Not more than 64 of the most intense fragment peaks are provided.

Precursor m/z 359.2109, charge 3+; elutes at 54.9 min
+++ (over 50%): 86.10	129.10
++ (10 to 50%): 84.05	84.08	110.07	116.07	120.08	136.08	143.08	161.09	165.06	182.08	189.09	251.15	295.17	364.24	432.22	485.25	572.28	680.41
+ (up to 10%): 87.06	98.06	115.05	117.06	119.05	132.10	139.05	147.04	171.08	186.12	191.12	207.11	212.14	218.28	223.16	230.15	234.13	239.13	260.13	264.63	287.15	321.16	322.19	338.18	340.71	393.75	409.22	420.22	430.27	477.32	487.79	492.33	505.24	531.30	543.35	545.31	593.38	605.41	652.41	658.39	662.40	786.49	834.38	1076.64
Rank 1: TSTKIIHLY (99%)
Monoisotopic mass: 1074.6073 Da
Intensity explained: 46%
Cleavages seen: 8 of 8
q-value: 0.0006
Protein: Sterile alpha motif domain-containing protein 9 (SAMD9, Q5K651)
Order taken from the database: none
Ion assignments: 182.08 [y1] | 295.17 [y2] | 432.22 [y3] | 545.31 [y4] | 658.39 [y5] | 786.49 [y6] | 393.75 [y6 2+] | 487.79 [y8 2+] | 189.09 [b2] | 171.08 [b2-H2O] | 161.09 [a2] | 364.24 [int. IIH] | 430.27 [int. STKI] | 477.32 [int. IIHL] | 492.33 [int. KIIH] | 84.08 [immonium K-NH3] | 86.10 [immonium L/I] | 110.07 [immonium H] | 136.08 [immonium Y]

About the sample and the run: Material from Homo sapiens was analysed. Sample details: extract: MHC class I immunoprecipitated peptides. The peptides were analyzed without enzymatic digestion. Spectra from orbitrap.